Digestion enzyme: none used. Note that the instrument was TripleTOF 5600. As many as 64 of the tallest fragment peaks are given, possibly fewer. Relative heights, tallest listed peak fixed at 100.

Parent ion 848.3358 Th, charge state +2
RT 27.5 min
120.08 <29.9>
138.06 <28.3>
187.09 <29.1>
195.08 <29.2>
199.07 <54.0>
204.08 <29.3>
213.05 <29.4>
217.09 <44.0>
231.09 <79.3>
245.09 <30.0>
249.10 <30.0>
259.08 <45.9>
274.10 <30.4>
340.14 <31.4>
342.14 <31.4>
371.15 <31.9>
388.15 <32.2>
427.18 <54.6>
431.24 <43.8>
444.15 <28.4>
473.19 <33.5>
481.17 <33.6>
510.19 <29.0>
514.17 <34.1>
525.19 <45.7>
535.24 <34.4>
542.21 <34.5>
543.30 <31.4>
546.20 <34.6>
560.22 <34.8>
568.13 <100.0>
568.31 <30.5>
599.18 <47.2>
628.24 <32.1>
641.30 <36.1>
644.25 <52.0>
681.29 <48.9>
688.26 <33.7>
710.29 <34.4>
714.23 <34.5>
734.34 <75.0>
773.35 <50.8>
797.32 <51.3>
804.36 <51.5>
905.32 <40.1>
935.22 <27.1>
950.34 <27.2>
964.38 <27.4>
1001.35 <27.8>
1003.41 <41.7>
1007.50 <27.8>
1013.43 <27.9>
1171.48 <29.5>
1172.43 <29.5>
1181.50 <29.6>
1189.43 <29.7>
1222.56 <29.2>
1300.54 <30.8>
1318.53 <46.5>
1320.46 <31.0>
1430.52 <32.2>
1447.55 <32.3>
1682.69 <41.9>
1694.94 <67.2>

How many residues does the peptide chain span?
Residue count: 14.

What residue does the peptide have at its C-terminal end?
Threonine, i.e. T.

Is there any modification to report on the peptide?
No modifications to list.

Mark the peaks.
245.09 b2 +DE
473.19 b4 +LD
560.22 b5 +S
773.35 b7 +NV
1003.41 b9 +DD
1189.43 b10 +W
1318.53 b11 +E
1447.55 b12 +E
231.09 y2-H2O
905.32 y7-H2O
1320.46 y11-H2O
340.14 b3-H2O
542.21 b5-H2O
1171.48 b10-H2O
1172.43 b10-NH3
1300.54 b11-H2O
1430.52 b12-NH3
217.09 a2

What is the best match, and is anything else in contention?
DELDSNVDDWEEET, 0.99

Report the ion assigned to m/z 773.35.
The annotation at m/z 773.35 is b7, which stands for the first 7 residues (DELDSNV), charge 1+.

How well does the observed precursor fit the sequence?
Theoretical m/z = 848.3288, thus error = +8.2 ppm.